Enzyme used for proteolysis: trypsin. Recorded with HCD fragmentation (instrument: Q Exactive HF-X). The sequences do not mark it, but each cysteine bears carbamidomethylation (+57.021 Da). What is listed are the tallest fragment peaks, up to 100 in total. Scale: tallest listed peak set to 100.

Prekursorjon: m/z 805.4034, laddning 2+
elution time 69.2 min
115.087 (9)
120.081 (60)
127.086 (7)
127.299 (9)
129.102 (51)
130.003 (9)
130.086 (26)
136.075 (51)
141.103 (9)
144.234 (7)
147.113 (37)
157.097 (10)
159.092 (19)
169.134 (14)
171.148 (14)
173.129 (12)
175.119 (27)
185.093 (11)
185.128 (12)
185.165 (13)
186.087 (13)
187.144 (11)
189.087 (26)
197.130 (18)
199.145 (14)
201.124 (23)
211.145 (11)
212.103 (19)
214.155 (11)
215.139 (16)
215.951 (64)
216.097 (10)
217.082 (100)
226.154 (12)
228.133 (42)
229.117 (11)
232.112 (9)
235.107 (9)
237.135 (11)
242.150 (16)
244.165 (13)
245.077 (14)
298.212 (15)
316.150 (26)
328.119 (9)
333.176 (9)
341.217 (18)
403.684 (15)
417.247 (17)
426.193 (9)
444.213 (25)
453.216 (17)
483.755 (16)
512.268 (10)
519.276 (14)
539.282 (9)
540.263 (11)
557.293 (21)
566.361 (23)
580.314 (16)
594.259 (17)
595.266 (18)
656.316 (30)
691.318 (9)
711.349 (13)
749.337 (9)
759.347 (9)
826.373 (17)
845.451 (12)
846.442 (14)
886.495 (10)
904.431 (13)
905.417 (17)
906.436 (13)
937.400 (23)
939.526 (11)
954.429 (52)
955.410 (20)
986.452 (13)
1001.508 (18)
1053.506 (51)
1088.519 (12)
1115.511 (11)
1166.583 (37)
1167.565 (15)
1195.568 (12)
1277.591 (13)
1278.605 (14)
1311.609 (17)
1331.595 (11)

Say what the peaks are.
129.102 -> y1-18, 130.086 -> y1-17, 136.075 -> imm. Y, 147.113 -> y1, 189.087 -> a2, 217.082 -> b2, 316.150 -> b3, 341.217 -> internal VQL, 417.247 -> y4, 426.193 -> b4-18, 444.213 -> b4, 539.282 -> b5-18, 540.263 -> b5-17, 557.293 -> b5, 580.314 -> y5, 711.349 -> y6, 826.373 -> y7, 937.400 -> y8-17, 954.429 -> y8, 1053.506 -> y9, 1166.583 -> y10

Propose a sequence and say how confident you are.
  SEVQLVQDMYNGVK [90%]

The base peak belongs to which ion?
Ion: b2. m/z: 217.082. Corresponds to the first 2 residues (SE), charge 1+.

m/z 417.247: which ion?
At m/z 417.247 the ion is y4, which denotes the last 4 residues (NGVK), charge 1+.

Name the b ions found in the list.
b2, b3, b4 and b5.